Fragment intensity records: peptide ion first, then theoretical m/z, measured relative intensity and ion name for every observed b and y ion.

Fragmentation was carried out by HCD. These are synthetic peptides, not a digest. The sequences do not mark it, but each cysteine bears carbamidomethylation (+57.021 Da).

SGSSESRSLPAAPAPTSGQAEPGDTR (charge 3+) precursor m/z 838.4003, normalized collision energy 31
145.061:2.5 = b(2)
175.119:5.7 = y(1)
273.138:1.7 = y(5)^2
276.167:85.6 = y(2)
437.207:2.9 = y(8)^2
446.212:2.8 = b(9)^2
448.215:1.8 = y(4)
465.717:1.8 = y(9)^2
494.738:8.5 = b(10)^2
509.233:5.4 = y(10)^2
530.257:15.7 = b(11)^2
545.268:79.2 = y(5)
565.775:22.5 = b(12)^2
608.284:88.4 = y(12)^2
614.302:14.2 = b(13)^2
643.802:5.5 = y(13)^2
649.820:6.1 = b(14)^2
674.310:23.0 = y(6)
691.301:3.0 = b(7)
692.329:28.9 = y(14)^2
727.847:4.8 = y(15)^2
745.348:30.6 = y(7)
778.333:5.3 = b(8)
811.892:3.9 = y(17)^2
873.406:12.7 = y(8)
891.417:41.1 = b(9)
920.445:1.9 = b(20)^2
930.428:26.9 = y(9)
988.469:2.5 = b(10)
1017.460:27.5 = y(10)
1059.506:19.3 = b(11)
1118.507:15.6 = y(11)
1119.517:7.9 = b(24)^2
1130.544:100.0 = b(12)
1215.560:68.6 = y(12)
1286.597:10.9 = y(13)
1298.634:51.4 = b(14)
1383.650:22.1 = y(14)

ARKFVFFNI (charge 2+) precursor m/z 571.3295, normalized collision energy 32
132.102:35.2 = y(1)
246.145:61.8 = y(2)
375.227:24.1 = b(6)^2
448.761:25.8 = b(7)^2
503.309:17.1 = b(4)
505.782:18.5 = b(8)^2
602.377:65.1 = b(5)
749.446:100.0 = b(6)
896.514:84.9 = b(7)
1010.557:49.4 = b(8)

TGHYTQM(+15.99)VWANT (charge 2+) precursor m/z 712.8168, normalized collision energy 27
120.066:3.2 = y(1)
234.108:34.4 = y(2)
296.135:9.9 = b(3)
305.146:8.8 = y(3)
418.174:14.1 = b(7)^2
459.199:11.0 = b(4)
467.708:19.1 = b(8)^2
491.225:13.0 = y(4)
560.246:8.4 = b(5)
560.748:34.7 = b(9)^2
590.293:1.2 = y(5)
596.266:32.2 = b(10)^2
653.288:7.5 = b(11)^2
662.293:1.9 = y(11)^2
688.305:11.8 = b(6)
737.329:1.0 = y(6)
835.340:30.5 = b(7)
934.409:100.0 = b(8)
1120.488:40.9 = b(9)
1191.525:44.5 = b(10)
1305.568:1.2 = b(11)